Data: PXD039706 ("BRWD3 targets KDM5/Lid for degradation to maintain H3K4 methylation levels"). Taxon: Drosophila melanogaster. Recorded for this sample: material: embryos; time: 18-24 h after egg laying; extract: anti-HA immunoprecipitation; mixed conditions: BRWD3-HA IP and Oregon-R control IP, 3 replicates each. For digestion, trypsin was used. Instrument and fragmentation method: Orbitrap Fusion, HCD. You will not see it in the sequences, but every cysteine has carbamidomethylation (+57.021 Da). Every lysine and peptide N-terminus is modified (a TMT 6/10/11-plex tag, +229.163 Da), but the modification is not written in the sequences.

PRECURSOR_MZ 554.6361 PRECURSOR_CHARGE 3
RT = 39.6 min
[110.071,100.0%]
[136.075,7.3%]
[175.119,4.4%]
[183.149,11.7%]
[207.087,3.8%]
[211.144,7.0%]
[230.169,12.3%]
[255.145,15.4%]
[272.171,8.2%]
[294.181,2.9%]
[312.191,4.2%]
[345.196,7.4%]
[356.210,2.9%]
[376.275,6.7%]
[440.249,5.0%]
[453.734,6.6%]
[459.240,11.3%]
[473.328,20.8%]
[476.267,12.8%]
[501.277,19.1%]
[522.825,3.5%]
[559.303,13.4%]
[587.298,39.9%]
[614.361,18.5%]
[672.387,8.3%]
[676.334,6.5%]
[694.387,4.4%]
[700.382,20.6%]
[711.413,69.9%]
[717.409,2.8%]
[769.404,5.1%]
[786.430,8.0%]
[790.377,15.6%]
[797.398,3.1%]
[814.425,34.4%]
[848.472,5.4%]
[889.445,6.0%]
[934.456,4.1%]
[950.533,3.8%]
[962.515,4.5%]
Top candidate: DNQLNHPLTQPR
ID confidence: confident
Mods: only the fixed ones | Monoisotopic mass: 1660.8848 Da | Bonds covered: 10 of 11 | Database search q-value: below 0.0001 | From protein: Protein associated with topo II related - 1, isoform A (Patr-1, Q9VEN9) | Taxon: Drosophila melanogaster | Observed mass: 1660.886 Da | Order taken from the database: T9-Q10
Fragment assignments:
immonium H	110.071
y1+	175.119
internal PL-CO	183.149
internal PL	211.144
whole tag	230.169
y2-NH3+	255.145
y2+	272.171
internal PLT-H2O	294.181
internal PLT	312.191
b1+	345.196
y6++	356.210
internal PLTQ	440.249
b2+	459.240
y4+	501.277
a3+	559.303
b3+	587.298
y5+	614.361
a4+	672.387
y6-NH3+	694.387
b4+	700.382
y6+	711.413
a5+	786.430
b5-NH3+	797.398
b5+	814.425
y7+	848.472
b6-NH3+	934.456
y8+	962.515